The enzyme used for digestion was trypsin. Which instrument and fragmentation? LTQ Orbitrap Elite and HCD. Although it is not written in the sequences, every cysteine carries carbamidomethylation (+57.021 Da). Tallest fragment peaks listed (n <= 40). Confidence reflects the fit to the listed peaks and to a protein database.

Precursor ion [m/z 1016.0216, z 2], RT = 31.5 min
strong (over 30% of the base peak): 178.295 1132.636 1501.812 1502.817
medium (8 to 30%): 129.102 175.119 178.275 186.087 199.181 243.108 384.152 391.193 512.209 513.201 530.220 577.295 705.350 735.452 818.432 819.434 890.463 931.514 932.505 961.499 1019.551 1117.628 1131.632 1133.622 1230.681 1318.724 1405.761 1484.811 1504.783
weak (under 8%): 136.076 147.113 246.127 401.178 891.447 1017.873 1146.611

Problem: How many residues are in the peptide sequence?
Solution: 19 residues long.

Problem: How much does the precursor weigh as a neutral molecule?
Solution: Multiplying (m/z − 1.00728) by 2 gives a neutral mass of 2030.029 Da.

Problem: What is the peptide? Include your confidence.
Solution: {"ESANQPSSVLSLLQSVSER": 0.99}

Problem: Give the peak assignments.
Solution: y1 (175.119); b4-H2O (384.152); y3 (391.193); internal-SANQ (401.178); b5-H2O (512.209); b5-NH3 (513.201); b5 (530.220); y5 (577.295); y6 (705.350); y7 (818.432); y8 (931.514); y10 (1131.632); y11 (1230.681); y14-NH3 (1484.811); y14 (1501.812)

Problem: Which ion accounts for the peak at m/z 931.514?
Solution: mz=931.514; ion=y8; description=the last 8 residues (LLQSVSER), charge 1+

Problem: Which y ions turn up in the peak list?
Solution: y1, y3, y5, y6, y7, y8, y10, y11 and y14.